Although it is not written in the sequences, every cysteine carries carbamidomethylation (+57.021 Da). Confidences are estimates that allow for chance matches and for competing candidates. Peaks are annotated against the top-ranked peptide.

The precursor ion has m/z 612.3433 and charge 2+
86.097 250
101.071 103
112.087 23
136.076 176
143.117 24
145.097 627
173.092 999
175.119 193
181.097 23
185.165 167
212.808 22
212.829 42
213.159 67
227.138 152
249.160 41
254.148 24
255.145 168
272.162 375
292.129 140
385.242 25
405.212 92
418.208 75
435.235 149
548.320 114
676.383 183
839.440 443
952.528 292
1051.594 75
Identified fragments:
86.097,imm(L/I)
101.071,imm(Q)
112.087,imm(R-NH3)
136.076,imm(Y)
145.097,a2
173.092,b2
175.119,y1
185.165,int. VI-CO
213.159,int. VI
254.148,b3-H2O
255.145,y2-NH3
272.162,b3
292.129,int. YQ
385.242,b4
405.212,int. IYQ
418.208,y3-NH3
435.235,y3
548.320,y4
676.383,y5
839.440,y6
1051.594,y8
Candidates:
  TAVIYQIYPR | firm
Modifications: none; Chemical formula: C58H90N14O15; Calculated mass: 1222.6710 Da; Mass error: +0.8 ppm; Matched intensity: 88%; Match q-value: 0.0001; Measured neutral mass: 1222.672 Da; Order not shown by the fragments: T1-A2, Y8-P9

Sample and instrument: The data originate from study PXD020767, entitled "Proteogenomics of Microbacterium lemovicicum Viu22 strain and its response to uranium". Sample source (organism): Microbacterium sp. LEw-1055. Experimental condition: strain: Viu22. Digestion enzyme: trypsin. The mass spectrometer was Q Exactive HF.